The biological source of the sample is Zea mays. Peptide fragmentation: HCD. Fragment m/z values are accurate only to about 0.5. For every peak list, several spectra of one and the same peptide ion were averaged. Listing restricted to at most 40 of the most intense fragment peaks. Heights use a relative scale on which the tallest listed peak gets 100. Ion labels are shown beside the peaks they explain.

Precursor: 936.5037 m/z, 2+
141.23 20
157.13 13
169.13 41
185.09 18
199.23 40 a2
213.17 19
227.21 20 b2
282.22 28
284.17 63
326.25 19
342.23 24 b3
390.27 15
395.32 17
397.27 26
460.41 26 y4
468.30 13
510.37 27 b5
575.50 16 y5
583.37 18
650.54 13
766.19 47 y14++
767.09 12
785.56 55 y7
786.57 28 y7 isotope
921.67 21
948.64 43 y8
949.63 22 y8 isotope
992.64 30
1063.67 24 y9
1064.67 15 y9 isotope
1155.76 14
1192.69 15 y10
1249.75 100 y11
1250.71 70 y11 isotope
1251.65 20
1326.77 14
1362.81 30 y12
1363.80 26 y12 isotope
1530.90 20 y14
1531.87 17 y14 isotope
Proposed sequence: LIDPALGEDYPIDSILK
Probability: 99%
Mods: none | Molecular formula: C86H138N18O28 | Calculated mass: 1870.9928 Da | Matched intensity: 61% | Order not shown by the fragments: P4-A5, P11-I12, S14-K17